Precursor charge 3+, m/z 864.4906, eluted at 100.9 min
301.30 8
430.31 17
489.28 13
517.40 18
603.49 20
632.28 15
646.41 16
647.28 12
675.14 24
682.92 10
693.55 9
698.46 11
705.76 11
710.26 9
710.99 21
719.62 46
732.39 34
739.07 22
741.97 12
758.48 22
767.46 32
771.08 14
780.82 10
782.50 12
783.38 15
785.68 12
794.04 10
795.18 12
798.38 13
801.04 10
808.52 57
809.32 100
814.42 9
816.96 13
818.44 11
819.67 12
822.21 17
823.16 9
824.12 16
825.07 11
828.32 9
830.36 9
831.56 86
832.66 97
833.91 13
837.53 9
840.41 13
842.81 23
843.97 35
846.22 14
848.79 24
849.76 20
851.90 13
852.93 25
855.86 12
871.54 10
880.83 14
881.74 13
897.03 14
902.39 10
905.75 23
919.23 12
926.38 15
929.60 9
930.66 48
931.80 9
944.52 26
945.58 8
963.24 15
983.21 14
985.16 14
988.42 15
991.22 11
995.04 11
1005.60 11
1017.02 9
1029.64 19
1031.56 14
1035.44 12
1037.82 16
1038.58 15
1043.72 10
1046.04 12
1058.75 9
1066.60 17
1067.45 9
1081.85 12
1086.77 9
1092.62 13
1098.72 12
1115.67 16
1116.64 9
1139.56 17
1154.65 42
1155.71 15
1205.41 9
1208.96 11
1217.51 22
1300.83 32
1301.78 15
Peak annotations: b(2) = 430.31; y(2) or a(3) = 489.28; b(3) = 517.40; y(3) = 603.49; b(11) 2+ = 646.41; b(12) 2+ = 675.14; y(11) 2+ = 719.62; y(4) = 732.39; b(13) 2+ = 739.07; b(6) = 758.48; b(14) 2+ = 767.46; y(5) = 831.56; y(6) = 930.66; y(6) iso1 = 931.80; b(8) = 944.52; b(8) iso1 = 945.58; b(18) 2+ = 995.04; y(7) = 1058.75; y(19) 2+ = 1081.85; y(8)-NH3 = 1098.72; y(8) = 1115.67; y(8) iso1 = 1116.64; b(10) = 1154.65; b(10) iso1 = 1155.71; y(10) = 1300.83; y(10) iso1 = 1301.78
What it could be:
1. (tmt)-TVSPGSVSPIHGQGQVVENLK(tmt) [0.99]
Bonds covered: 13 of 20
Observed mass: 2590.450 Da
Order not shown by the fragments: T1-V2, P4-S6, V7-S8, P9-I10, N19-K21

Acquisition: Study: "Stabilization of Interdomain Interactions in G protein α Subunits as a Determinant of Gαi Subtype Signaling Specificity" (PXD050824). The biological source of the sample is Homo sapiens. Proximity-labeling proteomics compared the interaction partners of the closely related G protein subunits Gαi1 and Gαi2 to explain why Gαi1 engages targets such as PDZ-RhoGEF more strongly. Labeled proteins were digested on bead, multiplexed with TMT 11-plex and fractionated, so each run mixes all conditions. For digestion, trypsin was used. Fragmentation by CID; spectra measured on Orbitrap Fusion. Fragment masses are of low resolution, good to about 0.5 m/z.